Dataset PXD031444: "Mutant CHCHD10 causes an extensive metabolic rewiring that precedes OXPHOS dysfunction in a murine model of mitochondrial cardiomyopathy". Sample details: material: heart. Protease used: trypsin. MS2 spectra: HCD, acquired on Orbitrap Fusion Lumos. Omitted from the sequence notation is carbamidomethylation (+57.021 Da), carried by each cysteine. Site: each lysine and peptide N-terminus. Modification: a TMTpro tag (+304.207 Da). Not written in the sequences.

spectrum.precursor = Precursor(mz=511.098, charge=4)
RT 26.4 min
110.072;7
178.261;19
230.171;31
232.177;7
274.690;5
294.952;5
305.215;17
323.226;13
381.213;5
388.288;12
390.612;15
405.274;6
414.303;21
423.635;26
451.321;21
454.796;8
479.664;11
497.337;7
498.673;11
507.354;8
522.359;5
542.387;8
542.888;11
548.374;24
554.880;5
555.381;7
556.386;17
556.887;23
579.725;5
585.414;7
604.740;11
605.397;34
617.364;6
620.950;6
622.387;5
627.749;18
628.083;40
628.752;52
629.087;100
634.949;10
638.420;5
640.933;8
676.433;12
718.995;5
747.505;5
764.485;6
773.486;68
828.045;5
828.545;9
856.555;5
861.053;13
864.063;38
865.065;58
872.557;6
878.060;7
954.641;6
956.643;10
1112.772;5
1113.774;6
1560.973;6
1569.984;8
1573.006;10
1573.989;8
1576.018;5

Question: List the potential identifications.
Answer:
1) KKVPAGPK (secure, 99%)

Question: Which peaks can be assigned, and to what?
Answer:
y(5): 773.49
y(3): 605.40
b(3)(3+): 423.64
y(2): 548.37
y(1): 451.32
whole tag: 305.22
b(2)(3+): 390.61
y(4): 676.43
b(5)(3+): 479.66
b(6)(3+): 498.67
b(3)(2+): 634.95
b(2)(2+): 585.41
y(6): 872.56
y(2)(2+): 274.69
b(6)(2+): 747.51
b(5)(2+): 719.00